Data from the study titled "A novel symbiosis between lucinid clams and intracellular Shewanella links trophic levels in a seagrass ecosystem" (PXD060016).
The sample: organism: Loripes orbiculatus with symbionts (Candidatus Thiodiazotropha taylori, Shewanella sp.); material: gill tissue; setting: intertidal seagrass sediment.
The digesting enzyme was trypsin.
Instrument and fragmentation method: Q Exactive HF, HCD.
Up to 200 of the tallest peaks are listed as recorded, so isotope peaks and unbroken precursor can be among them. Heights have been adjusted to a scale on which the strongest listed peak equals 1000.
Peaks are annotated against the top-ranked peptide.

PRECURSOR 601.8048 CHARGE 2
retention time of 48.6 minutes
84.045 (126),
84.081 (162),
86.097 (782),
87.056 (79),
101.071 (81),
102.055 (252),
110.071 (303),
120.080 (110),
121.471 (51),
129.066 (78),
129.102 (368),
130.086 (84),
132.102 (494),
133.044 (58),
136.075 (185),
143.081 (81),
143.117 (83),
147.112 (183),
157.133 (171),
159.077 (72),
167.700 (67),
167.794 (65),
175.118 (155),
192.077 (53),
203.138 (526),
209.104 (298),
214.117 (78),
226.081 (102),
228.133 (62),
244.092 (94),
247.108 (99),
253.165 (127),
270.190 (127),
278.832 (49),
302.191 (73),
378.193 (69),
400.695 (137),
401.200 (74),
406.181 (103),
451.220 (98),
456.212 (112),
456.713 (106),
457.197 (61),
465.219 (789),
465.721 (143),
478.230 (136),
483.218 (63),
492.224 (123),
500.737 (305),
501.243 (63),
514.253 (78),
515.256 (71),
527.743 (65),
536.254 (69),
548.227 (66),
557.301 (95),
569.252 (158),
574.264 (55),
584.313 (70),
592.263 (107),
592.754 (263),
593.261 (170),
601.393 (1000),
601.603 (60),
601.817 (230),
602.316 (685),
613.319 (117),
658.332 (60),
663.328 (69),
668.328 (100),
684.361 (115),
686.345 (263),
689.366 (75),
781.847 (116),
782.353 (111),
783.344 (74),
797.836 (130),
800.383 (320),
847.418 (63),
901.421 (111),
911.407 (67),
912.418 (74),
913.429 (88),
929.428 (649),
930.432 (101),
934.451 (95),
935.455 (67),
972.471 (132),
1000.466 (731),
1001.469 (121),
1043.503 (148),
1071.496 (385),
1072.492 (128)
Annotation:
132.102 → y1 +I
203.138 → y2 +A
270.190 → b2 +IR
557.301 → b5 +TGE
686.345 → b6 +E
800.383 → b7 +N
400.695 → b7^2
929.428 → b8 +E
465.219 → b8^2
1000.466 → b9 +A
500.737 → b9^2
1071.496 → b10 +A
536.254 → b10^2
253.165 → b2-17
668.328 → b6-18
911.407 → b8-18
456.212 → b8-18^2
492.224 → b9-17^2
527.743 → b10-17^2
972.471 → a9
1043.503 → a10
143.081 → internal AA
159.077 → internal TG
226.081 → internal EN-18
244.092 → internal EN
84.045 → imm. E-18
86.097 → imm. L/I
87.056 → imm. N
102.055 → imm. E
401.200 → b7^2 M+1
456.713 → b8-18^2 M+1
465.721 → b8^2 M+1
501.243 → b9^2 M+1
912.418 → b8-18 M+1
930.432 → b8 M+1
1001.469 → b9 M+1
1072.492 → b10 M+1
Matches:
1. IRTGEENEAAI, probability 99%
Mods: none
Formula: C49H83N15O20
Backbone bonds with an ion: 7 of 10
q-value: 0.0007
Observed mass: 1201.595 Da